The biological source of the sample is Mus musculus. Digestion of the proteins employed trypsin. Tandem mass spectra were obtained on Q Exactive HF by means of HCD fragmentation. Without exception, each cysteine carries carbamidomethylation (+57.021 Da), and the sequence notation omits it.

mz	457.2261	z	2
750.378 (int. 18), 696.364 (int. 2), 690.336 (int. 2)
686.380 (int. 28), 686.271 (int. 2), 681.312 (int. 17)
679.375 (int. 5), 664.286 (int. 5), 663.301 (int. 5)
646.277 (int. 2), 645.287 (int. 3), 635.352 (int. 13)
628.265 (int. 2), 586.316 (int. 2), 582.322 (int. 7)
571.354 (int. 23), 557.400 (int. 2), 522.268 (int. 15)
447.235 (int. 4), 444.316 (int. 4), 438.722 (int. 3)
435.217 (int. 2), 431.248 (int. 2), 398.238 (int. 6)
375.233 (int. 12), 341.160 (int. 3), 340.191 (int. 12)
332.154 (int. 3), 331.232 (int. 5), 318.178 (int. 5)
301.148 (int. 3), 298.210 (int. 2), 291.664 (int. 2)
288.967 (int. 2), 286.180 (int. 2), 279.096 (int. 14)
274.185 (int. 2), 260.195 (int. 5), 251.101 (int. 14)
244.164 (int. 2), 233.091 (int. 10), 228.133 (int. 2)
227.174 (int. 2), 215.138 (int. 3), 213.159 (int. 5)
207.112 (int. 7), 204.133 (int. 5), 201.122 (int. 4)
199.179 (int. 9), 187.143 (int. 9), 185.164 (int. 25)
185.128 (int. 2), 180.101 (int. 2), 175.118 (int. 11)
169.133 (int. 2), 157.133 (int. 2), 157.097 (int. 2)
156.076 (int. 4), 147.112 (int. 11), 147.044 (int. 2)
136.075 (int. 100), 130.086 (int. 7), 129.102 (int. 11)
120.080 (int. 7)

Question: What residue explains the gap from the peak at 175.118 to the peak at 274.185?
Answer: For a gap of 99.067, the match is valine (V), with residue mass 99.068.

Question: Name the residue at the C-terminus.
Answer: R = arginine.

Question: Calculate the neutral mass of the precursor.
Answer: 912.438 Da = 2 × (m/z − 1.00728).

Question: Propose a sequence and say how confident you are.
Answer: YDIM[+15.9949]TVR (99%)

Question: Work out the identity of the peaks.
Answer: 136.075 immonium Y | 686.380 y6-CH4SO | 571.354 y5-CH4SO | 750.378 y6 | 522.268 y4 | 251.101 a2 | 279.096 b2 | 635.352 y5 | 375.233 y3 | 175.118 y1 | 318.178 y5++ | 274.185 y2 | 286.180 y5-CH4SO++